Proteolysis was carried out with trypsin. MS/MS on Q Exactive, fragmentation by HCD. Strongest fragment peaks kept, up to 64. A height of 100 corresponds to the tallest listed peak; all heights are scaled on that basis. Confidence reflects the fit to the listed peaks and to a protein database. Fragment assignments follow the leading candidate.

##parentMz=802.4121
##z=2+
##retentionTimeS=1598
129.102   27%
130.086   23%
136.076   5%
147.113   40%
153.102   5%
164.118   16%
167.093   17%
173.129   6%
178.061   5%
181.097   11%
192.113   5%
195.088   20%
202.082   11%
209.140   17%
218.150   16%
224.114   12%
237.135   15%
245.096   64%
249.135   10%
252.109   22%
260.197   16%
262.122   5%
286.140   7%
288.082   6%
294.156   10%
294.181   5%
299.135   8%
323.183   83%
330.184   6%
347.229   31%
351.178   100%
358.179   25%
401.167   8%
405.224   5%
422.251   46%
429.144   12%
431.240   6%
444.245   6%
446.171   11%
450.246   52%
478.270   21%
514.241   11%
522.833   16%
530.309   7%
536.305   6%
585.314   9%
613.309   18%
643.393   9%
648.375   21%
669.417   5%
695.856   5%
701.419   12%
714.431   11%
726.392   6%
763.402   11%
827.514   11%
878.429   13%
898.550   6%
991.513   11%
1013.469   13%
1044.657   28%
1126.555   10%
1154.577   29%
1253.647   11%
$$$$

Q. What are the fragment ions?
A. y1 +K at 147.113; y2 +L at 260.197; y3 +S at 347.229; y4 +M at 478.270; y6 +GL at 648.375; y7 +D at 763.402; y8 +D at 878.429; y9 +I at 991.513; y10 +Y at 1154.577; y11 +V at 1253.647; y12^2 +H at 695.856; b4 at 351.178; b5 +V at 450.246; b6 +Y at 613.309; b7 +I at 726.392; b10 +DDG at 1013.469; b11 +L at 1126.555; y1-NH3 at 130.086; a2 at 129.102; a4 at 323.183; a5 at 422.251; a6 at 585.314; int(GH-CO) at 167.093; int(GH) at 195.088; int(HV-CO) at 209.140; int(HV) at 237.135; int(GGH) at 252.109; int(DGL) at 286.140; int(DDG) at 288.082; int(GHV) at 294.156; int(IDDG) at 401.167; Y immonium at 136.076

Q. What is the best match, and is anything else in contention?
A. VGGHVYIDDGLMSLK
Probability: 99%
Also possible: none

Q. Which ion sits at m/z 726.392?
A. m/z 726.392 represents b7, namely the first 7 residues (VGGHVYI), charge 1+.

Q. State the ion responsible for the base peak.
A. Peak m/z 351.178 -> b4: the first 4 residues (VGGH), charge 1+.